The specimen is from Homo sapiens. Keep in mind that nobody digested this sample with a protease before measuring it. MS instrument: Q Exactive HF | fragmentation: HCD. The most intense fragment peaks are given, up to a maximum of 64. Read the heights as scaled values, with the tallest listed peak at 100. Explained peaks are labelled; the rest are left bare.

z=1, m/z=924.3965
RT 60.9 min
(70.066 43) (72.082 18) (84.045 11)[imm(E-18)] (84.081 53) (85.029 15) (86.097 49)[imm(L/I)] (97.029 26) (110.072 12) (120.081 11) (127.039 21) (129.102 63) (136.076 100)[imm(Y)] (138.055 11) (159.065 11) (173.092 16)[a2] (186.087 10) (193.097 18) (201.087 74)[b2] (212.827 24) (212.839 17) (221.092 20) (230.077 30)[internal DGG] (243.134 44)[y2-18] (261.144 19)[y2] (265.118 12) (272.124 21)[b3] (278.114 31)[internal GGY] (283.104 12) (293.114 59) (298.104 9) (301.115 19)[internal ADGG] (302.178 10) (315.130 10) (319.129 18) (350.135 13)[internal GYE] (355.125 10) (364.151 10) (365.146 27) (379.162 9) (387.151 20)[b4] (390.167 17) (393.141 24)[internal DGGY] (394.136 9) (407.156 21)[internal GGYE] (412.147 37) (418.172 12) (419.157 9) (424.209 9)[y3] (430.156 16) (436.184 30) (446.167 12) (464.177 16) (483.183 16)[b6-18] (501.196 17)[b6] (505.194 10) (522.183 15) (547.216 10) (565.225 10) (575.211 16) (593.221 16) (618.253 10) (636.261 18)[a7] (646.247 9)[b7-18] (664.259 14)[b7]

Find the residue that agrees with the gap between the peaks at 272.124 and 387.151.
That is a gap of 115.027, so it matches aspartate (D) (residue mass 115.027).

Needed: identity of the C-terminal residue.
It is leucine or isoleucine (L/I).

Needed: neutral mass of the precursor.
First m/z − 1.00728, then × 1: 923.389 Da.

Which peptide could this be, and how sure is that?
AEADGGYEL [99%]